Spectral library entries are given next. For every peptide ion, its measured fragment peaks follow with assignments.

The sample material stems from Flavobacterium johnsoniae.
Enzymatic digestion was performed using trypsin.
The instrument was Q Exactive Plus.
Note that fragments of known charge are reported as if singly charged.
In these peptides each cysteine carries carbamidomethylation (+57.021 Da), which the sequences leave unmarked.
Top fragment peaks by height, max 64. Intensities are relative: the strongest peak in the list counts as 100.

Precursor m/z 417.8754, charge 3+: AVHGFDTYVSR
88.040:2% (immonium D)
101.071:3%
110.072:21% (immonium H)
115.087:2%
116.071:2%
119.049:5%
120.081:14% (immonium F)
129.102:14%
130.086:4%
136.076:100% (immonium Y)
143.118:9% (a(2))
147.113:6%
158.092:5% (y(1)-NH3)
173.129:3%
175.119:23% (y(1))
177.102:2%
181.113:2% (y(3)^2)
187.108:3% (int. VS)
195.087:7% (int. HG)
199.181:6%
201.123:8%
202.086:2%
210.025:3%
217.155:5%
233.164:2%
235.144:7%
237.123:3%
242.636:3%
245.124:10% (y(2)-NH3)
249.123:3%
262.151:46% (y(2))
290.159:3% (b(3)-H2O)
308.172:14% (b(3))
331.197:7%
341.667:3%
342.158:5% (int. HGF)
343.209:5% (y(3)-H2O)
344.192:3% (y(3)-NH3)
344.975:7%
346.973:31%
355.667:3% (b(7)-H2O^2)
361.219:86% (y(3))
365.195:6% (b(4))
380.023:3%
423.201:3%
457.182:12% (int. HGFD)
484.264:3% (a(5))
512.266:5% (b(5))
524.283:35% (y(4))
540.219:5%
556.252:4%
558.237:2%
558.322:3%
608.336:4%
625.331:4% (y(5))
627.289:18% (b(6))
699.333:2%
700.343:4% (a(7))
710.327:15% (b(7)-H2O)
712.395:4%
727.343:3%
728.334:12% (b(7))
744.371:7%
835.458:7%
Match confidence: 99%

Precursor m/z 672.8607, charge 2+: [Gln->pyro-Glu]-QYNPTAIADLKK
96.045:5%
97.207:3%
99.045:8%
110.071:17%
120.081:15%
129.102:45% (y(1)-H2O)
130.086:13% (y(1)-NH3)
136.076:37% (immonium Y)
138.055:7%
138.090:5%
143.118:30%
147.113:25% (y(1))
159.077:3%
171.112:13% (int. PT-CO)
178.052:3%
181.096:10% (int. PT-H2O)
183.054:3%
187.144:5%
199.108:11% (int. PT)
201.086:3%
212.103:4% (int. NP)
215.138:20%
221.127:5%
236.116:3%
242.186:7% (int. LK)
243.133:17%
247.107:16% (a(2))
249.122:12%
252.134:8% (int. PTA-H2O)
262.140:8%
270.143:8% (int. PTA)
272.159:8%
275.103:6% (b(2))
275.208:9% (y(2))
278.113:8% (int. YN)
300.154:10% (int. IAD)
325.172:3%
328.997:3%
344.125:10%
361.023:10%
363.023:8%
376.047:3%
388.233:5%
388.292:13% (y(3))
389.146:24% (b(3))
415.674:3%
434.224:6%
469.784:4% (y(9)-H2O^2)
503.322:7% (y(4))
515.073:4%
535.812:4% (y(10)^2)
545.873:3%
569.233:18% (b(5)-H2O)
574.355:33% (y(5))
583.249:3%
587.251:3% (b(5))
640.271:10% (b(6)-H2O)
664.354:4% (p-NH3^2)
687.438:29% (y(6))
758.476:37% (y(7))
859.519:15% (y(8))
956.576:100% (y(9))
1280.802:4%
1344.713:24% (p)
Match confidence: 99%

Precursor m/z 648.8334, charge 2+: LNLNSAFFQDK
90.423:4%
97.753:7%
120.081:20% (immonium F)
129.102:9% (y(1)-H2O)
136.076:7%
138.091:3%
140.402:4%
147.112:5% (y(1))
172.071:5%
175.119:7%
183.113:26%
200.139:31% (a(2))
211.108:16% (b(2)-NH3)
228.134:100% (b(2))
262.139:13% (y(2))
286.114:5%
372.189:11% (y(3)-H2O)
373.173:7% (y(3)-NH3)
375.237:10%
390.199:12% (y(3))
438.222:7%
471.294:7%
488.316:11%
520.110:4%
537.267:28% (y(4))
541.235:4%
595.543:4%
684.334:25% (y(5))
730.446:37%
755.369:16% (y(6))
820.131:4%
842.401:49% (y(7))
939.422:6% (y(8)-NH3)
956.443:59% (y(8))
1049.454:5%
1069.530:39% (y(9))
Match confidence: 99%